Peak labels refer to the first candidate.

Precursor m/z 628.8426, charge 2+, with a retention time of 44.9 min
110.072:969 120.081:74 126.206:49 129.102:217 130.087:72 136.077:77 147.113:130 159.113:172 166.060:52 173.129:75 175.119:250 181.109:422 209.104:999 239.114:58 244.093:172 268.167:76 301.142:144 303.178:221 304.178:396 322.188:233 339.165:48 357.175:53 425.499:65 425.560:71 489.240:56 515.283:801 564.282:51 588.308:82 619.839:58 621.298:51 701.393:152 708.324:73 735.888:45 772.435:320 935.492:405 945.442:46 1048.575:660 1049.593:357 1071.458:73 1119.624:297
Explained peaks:
- 175.119: y1 +R
- 303.178: y2 +Q
- 489.240: y4 +GE
- 588.308: y5 +V
- 701.393: y6 +L
- 772.435: y7 +A
- 935.492: y8 +Y
- 1048.575: y9 +L
- 1119.624: y10 +A
- 209.104: b2 +HA
- 322.188: b3 +L
- 304.178: b3-H2O
- 181.109: a2
- 619.839: precursor-H2O++
- 110.072: H immonium
- 136.077: Y immonium
Top candidate: HALYALVGEQR (0.99)
PTMs: none
Theoretical neutral mass: 1255.6673 Da
Mass error: +2.6 ppm
Explained intensity: 65%
Backbone bonds with an ion: 9 of 10
Protein match: Annexin B11 (AnxB11, Q9VXG4)
Neutral mass: 1255.671 Da

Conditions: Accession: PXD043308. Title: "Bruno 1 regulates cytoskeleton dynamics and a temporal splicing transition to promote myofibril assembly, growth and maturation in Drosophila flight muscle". Sample species: Drosophila melanogaster. enzyme=trypsin. Measured on Q Exactive HF (HCD).